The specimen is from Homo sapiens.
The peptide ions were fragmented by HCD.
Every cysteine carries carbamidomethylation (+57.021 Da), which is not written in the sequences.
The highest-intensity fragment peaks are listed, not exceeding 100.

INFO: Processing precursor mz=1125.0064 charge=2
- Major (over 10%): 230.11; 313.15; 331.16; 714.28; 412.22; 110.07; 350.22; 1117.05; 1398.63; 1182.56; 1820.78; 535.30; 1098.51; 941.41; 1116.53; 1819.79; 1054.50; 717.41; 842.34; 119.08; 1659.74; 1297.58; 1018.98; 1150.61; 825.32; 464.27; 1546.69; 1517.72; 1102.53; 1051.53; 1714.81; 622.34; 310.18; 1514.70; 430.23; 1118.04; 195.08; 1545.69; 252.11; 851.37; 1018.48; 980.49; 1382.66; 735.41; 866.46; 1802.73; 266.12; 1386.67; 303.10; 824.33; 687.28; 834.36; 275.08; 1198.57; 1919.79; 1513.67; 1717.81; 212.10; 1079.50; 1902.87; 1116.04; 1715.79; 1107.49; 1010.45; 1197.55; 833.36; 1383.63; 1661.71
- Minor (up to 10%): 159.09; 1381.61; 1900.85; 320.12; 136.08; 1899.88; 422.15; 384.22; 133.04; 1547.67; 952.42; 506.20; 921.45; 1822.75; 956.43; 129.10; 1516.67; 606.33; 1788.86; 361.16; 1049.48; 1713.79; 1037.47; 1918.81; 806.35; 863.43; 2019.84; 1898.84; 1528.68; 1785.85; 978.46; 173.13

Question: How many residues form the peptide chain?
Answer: It has 19 residues.

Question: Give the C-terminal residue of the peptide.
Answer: D, aspartate.

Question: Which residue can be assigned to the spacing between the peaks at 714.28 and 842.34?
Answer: The two peaks differ by 128.06; this matches glutamine (Q), residue mass 128.06.

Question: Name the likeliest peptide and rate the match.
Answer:
* TQTVCNFTDGALVQHQEWD (firm, 99%)

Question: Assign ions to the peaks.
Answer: 110.07 is imm(H), 133.04 is imm(C(cam)), 159.09 is imm(W), 212.10 is b2-H2O, 230.11 is b2, 266.12 is internal QH, 275.08 is internal CN, 313.15 is b3-H2O, 320.12 is y2, 331.16 is b3, 361.16 is internal TVC, 412.22 is b4-H2O, 422.15 is internal CNF, 430.23 is b4, 687.28 is b6-NH3, 714.28 is y5, 824.33 is y6-H2O, 825.32 is y6-NH3, 833.36 is b7-H2O, 834.36 is b7-NH3, 842.34 is y6, 851.37 is b7, 941.41 is y7, 952.42 is b8, 956.43 is b17-H2O 2+, 1010.45 is y17 2+, 1037.47 is y8-NH3, 1049.48 is b18-H2O 2+, 1054.50 is y8, 1182.56 is y10, 1297.58 is y11, 1381.61 is y12-NH3, 1398.63 is y12, 1517.72 is b14-H2O, 1528.68 is y13-NH3, 1545.69 is y13, 1546.69 is y13 M+1, 1659.74 is y14, 1802.73 is y15-NH3, 1819.79 is y15, 1820.78 is y15 M+1, 1900.85 is y16-H2O, 1918.81 is y16, 1919.79 is y16 M+1

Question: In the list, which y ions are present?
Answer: y2, y5, y6, y7, y8, y10, y11, y12, y13, y14, y15, y16 and y17.

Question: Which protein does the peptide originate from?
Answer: Fatty acid-binding protein 5 (FABP5, Q01469), residues 83 to 101; number of other genes with the same peptide: 1.

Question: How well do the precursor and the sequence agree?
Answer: theoretical_mz=1125.0000; error=+5.7 ppm.